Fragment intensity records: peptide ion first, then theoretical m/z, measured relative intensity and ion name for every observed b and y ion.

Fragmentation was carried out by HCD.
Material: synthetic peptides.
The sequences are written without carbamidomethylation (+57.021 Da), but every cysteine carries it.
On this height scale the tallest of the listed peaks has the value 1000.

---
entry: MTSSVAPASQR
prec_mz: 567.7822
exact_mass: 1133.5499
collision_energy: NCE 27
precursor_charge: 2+
ions:
  233.095: 250  # b2
  279.653: 50  # y5 2+
  320.127: 20  # b3
  390.210: 10  # y3
  407.159: 50  # b4
  502.262: 10  # y10 2+
  506.228: 50  # b5
  558.299: 980  # y5
  577.265: 30  # b6
  629.337: 1000  # y6
  728.405: 240  # y7
  815.437: 190  # y8
  902.469: 630  # y9
  1003.517: 100  # y10

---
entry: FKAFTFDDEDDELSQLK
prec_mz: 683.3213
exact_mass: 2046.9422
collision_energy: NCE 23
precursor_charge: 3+
ions:
  147.113: 190  # y1
  260.197: 200  # y2
  276.171: 210  # b2
  294.689: 30  # y5 2+
  347.208: 60  # b3
  388.255: 130  # y3
  416.724: 80  # y7 2+
  429.213: 120  # b7 2+
  474.238: 120  # y8 2+
  475.287: 1000  # y4
  486.727: 190  # b8 2+
  494.276: 200  # b4
  538.759: 40  # y9 2+
  551.248: 190  # b9 2+
  588.372: 720  # y5
  595.324: 160  # b5
  596.272: 40  # y10 2+
  608.761: 320  # b10 2+
  653.786: 50  # y11 2+
  666.275: 230  # b11 2+
  717.414: 470  # y6
  727.320: 90  # y12 2+
  730.796: 240  # b12 2+
  742.392: 190  # b6
  777.844: 100  # y13 2+
  787.338: 90  # b13 2+
  830.854: 50  # b14 2+
  832.441: 490  # y7
  851.378: 40  # y14 2+
  857.419: 180  # b7
  886.897: 100  # y15 2+
  894.884: 60  # b15 2+
  947.468: 570  # y8
  972.446: 220  # b8
  1076.511: 130  # y9
  1101.489: 120  # b9
  1191.538: 120  # y10
  1216.516: 90  # b10
  1306.564: 90  # y11
  1331.543: 80  # b11
  1460.585: 90  # b12

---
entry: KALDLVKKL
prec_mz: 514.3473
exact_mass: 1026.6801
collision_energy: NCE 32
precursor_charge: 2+
ions:
  132.102: 65  # y1
  200.139: 226  # b2
  260.197: 1000  # y2
  313.223: 194  # b3
  388.292: 548  # y3
  414.781: 32  # y7 2+
  428.250: 355  # b4
  448.800: 709  # b8 2+
  450.300: 65  # y8 2+
  487.360: 161  # y4
  541.334: 290  # b5
  600.444: 194  # y5
  640.403: 677  # b6
  715.471: 290  # y6
  768.498: 613  # b7
  828.555: 419  # y7
  899.592: 548  # y8

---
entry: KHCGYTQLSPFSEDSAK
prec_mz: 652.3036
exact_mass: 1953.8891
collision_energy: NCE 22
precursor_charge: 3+
ions:
  266.161: 25  # b2
  305.182: 12  # y3
  374.166: 12  # b6 2+
  426.192: 12  # b3
  438.195: 225  # b7 2+
  440.706: 663  # y8 2+
  484.222: 225  # y9 2+
  494.737: 462  # b8 2+
  538.253: 1000  # b9 2+
  540.764: 12  # y10 2+
  549.251: 12  # y5
  586.779: 38  # b10 2+
  604.793: 12  # y11 2+
  636.284: 75  # y6
  660.314: 38  # b11 2+
  747.324: 25  # b6
  783.352: 62  # y7
  845.375: 12  # y15 2+
  875.383: 75  # b7
  880.405: 750  # y8
  967.437: 238  # y9
  988.467: 75  # b8
  1075.499: 125  # b9
  1080.521: 62  # y10

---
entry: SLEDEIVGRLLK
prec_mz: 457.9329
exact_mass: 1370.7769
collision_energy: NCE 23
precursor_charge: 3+
ions:
  201.123: 130  # b2
  399.782: 10  # y7 2+
  464.303: 30  # y8 2+
  521.816: 120  # y9 2+
  586.338: 1000  # y10 2+
  642.880: 50  # y11 2+
  685.472: 20  # y6

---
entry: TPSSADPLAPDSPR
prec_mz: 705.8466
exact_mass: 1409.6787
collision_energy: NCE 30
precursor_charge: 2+
ions:
  175.119: 20  # y1
  199.108: 160  # b2
  272.172: 30  # y2
  286.140: 60  # b3
  359.204: 180  # y3
  373.172: 50  # b4
  426.732: 60  # y8 2+
  444.209: 50  # b5
  474.231: 10  # y4
  559.236: 350  # b6
  571.283: 470  # y5
  642.321: 160  # y6
  655.323: 180  # y13 2+
  755.405: 50  # y7
  769.373: 30  # b8
  840.410: 90  # b9
  852.457: 1000  # y8
  967.484: 230  # y9
  1038.521: 120  # y10
  1052.490: 20  # b11
  1125.553: 110  # y11
  1212.585: 150  # y12